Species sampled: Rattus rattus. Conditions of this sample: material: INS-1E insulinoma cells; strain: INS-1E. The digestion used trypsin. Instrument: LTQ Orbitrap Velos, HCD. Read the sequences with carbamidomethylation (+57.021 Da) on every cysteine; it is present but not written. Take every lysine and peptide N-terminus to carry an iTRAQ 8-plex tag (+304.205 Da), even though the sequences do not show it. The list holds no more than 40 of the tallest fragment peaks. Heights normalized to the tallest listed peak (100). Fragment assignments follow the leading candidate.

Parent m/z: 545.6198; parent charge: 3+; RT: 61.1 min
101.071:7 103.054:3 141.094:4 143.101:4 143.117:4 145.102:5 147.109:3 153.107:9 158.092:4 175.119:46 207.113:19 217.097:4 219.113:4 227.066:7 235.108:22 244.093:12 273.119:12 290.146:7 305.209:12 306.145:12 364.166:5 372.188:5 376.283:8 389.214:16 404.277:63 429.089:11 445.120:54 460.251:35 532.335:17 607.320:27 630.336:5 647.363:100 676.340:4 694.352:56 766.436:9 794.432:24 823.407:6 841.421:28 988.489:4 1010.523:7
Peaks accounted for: 647.363 = b3, 404.277 = b1, 694.352 = y6, 175.119 = y1, 460.251 = y4, 841.421 = y7, 607.320 = y5, 794.432 = b4, 235.108 = int. FS, 207.113 = int. FS-CO, 532.335 = b2, 389.214 = y3, 306.145 = int. SFA, 305.209 = intact tag, 244.093 = int. QD, 273.119 = y2-NH3, 766.436 = a4, 376.283 = a1, 1010.523 = b6-H2O, 290.146 = y2, 101.071 = Q immonium, 823.407 = y7-H2O, 372.188 = y3-NH3, 630.336 = b3-NH3, 158.092 = y1-NH3, 217.097 = int. FS-H2O, 219.113 = int. FA, 988.489 = y8, 676.340 = y6-H2O
Peptide candidates: {"VQDFFSFAVDR": "99%"}
Molecular formula: C69[13C]7H111N18[15N]O21 | Monoisotopic mass: 1633.8407 Da | Precursor error: -1.9 ppm | Share of listed intensity explained: 84% | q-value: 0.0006 | Order not shown by the fragments: none